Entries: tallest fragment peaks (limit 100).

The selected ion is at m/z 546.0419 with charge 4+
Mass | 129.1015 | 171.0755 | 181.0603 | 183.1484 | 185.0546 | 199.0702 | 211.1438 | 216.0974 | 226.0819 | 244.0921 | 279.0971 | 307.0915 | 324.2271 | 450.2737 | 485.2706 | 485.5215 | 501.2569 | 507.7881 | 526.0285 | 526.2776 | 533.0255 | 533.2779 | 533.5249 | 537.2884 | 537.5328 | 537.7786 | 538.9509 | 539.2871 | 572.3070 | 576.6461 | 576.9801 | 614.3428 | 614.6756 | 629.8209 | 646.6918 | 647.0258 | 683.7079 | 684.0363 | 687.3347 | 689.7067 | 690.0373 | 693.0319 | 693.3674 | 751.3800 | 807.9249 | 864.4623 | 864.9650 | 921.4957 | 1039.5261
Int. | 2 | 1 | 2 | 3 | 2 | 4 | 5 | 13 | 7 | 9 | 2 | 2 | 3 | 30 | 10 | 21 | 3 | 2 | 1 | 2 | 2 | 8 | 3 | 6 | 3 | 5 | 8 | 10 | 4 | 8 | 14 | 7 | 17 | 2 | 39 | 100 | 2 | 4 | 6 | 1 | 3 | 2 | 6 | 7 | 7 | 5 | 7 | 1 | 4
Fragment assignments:
  450.27 y7 2+
  507.79 y8 2+ +D
  572.31 y9 2+ +E
  629.82 y10 2+ +D
  687.33 y11 2+ +D
  751.38 y12 2+ +K
  501.26 y12 3+
  807.92 y13 2+ +I
  538.95 y13 3+
  864.46 y14 2+ +I
  576.65 y14 3+
  614.34 y15 3+ +L
  646.69 y16 3+ +P
  485.27 y16 4+
  689.71 y17 3+ +E
  244.09 b2 +NE
  226.08 b2-H2O
  216.10 a2
  324.23 PLI internal
  485.52 y16 4+ M+1
  539.29 y13 3+ M+1
  576.98 y14 3+ M+1
  690.04 y17 3+ M+1
  864.97 y14 2+ M+1
Potential peptides:
  NEPLIIKDDEDVRENIIR, probability 99%
Mods: none; Molecular formula: C93H157N27O33; Monoisotopic mass: 2180.1437 Da; Backbone bonds with an ion: 11 of 17; Measured neutral mass: 2180.138 Da; Stretches of unproven order: V12-R18

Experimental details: Taxonomy: Homo sapiens. Cleavage enzyme: trypsin. The spectra were recorded with HCD fragmentation.